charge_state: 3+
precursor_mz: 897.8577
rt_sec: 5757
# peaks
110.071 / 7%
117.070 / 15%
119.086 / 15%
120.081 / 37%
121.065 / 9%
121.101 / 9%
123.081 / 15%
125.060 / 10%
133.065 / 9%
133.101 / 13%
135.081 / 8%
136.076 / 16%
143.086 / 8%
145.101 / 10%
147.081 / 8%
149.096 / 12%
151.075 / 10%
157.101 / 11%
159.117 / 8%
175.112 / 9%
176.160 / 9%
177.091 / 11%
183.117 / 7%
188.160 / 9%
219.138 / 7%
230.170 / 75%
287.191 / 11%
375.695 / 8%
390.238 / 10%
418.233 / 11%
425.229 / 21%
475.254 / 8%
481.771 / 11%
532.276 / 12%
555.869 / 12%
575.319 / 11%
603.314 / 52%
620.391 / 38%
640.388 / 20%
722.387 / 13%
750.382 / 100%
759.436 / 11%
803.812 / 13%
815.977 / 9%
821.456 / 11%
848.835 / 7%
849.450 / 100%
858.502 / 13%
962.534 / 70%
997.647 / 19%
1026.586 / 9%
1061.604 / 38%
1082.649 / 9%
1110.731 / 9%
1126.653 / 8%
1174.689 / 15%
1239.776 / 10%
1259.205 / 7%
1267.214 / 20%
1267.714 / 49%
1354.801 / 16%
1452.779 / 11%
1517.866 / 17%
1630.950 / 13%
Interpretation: [TMT6plex]-GMGGAFVLVLYDEIK[TMT6plex]K[TMT6plex]YT
Match probability: 99%
Next best: none found
Modifications: a TMT 6/10/11-plex tag on the N-terminus, a TMT 6/10/11-plex tag on K15 and a TMT 6/10/11-plex tag on K16 | Elemental formula: C118[13C]12H206N23[15N]3O32S | Precursor error: +6.9 ppm | Share of listed intensity explained: 66% | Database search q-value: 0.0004 | Protein's organism: Mus musculus | Measured neutral mass: 2690.551 Da | Residues whose order the peaks leave open: K16-T18
Marked peaks:
- immonium F, 120.081
- immonium Y, 136.076
- tag ion, 230.170
- b1, 287.191
- a2, 390.238
- b2, 418.233
- b3, 475.254
- b4, 532.276
- y5^2+, 555.869
- a5, 575.319
- b5, 603.314
- y6^2+, 620.391
- y3, 640.388
- a6, 722.387
- b6, 750.382
- y8^2+, 759.436
- y9^2+, 815.977
- a7, 821.456
- b7, 849.450
- b8, 962.534
- y4, 997.647
- b15^2+, 1026.586
- b9, 1061.604
- y5, 1110.731
- b10, 1174.689
- y6, 1239.776
- y7, 1354.801
- b12, 1452.779
- y8, 1517.866
- y9, 1630.950

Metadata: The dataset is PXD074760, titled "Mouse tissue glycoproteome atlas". The specimen is from Mus musculus. Sample conditions: strain: C57BL/6N; material: small intestine; extract: glycopeptide enriched (ZIC-HILIC); sex: 5 male and 5 female mice plus pooled reference in one TMT set. Proteolytic enzyme: trypsin. Spectra were recorded on Orbitrap Exploris 240 using HCD fragmentation.